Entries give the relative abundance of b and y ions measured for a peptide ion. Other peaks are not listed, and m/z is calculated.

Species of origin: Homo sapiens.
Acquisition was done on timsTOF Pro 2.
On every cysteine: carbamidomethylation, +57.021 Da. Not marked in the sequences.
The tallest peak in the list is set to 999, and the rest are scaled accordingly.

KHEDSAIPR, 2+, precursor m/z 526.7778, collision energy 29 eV
266.161 512 b2
272.172 275 y2
395.204 262 b3
456.293 624 y4
510.231 662 b4
543.325 575 y5
658.352 787 y6
668.300 137 b6
781.384 387 b7
787.394 999 y7
924.453 500 y8

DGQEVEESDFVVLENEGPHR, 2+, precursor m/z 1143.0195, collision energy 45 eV
466.252 676 y4
529.225 353 b5
787.310 294 b7
951.464 999 y8
989.369 294 b9

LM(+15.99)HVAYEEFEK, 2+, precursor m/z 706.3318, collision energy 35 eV
398.186 831 b3
497.254 517 b4
681.309 584 y5
844.372 236 y6
860.397 999 b7
915.409 236 y7
1136.508 146 b9
1151.537 550 y9

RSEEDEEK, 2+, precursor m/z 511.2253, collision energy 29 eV
276.155 999 y2
373.183 565 b3
405.198 652 y3
502.226 988 b4
617.253 901 b5
746.295 228 b6
778.310 467 y6
865.342 413 y7
875.338 304 b7

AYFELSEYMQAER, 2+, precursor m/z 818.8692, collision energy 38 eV
235.108 367 b2
304.162 239 y2
375.199 200 y3
382.176 464 b3
503.257 245 y4
511.219 644 b4
624.303 290 b5
634.298 999 y5
711.335 71 b6
797.361 258 y6
840.377 419 b7
926.404 187 y7
1003.441 271 b8
1013.436 354 y8
1126.520 148 y9
1255.562 155 y10
1402.631 71 y11

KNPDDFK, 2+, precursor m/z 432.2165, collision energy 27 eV
294.181 632 y2
409.208 911 y3
455.225 543 b4
524.235 441 y4
570.252 691 b5
621.288 999 y5
735.331 691 y6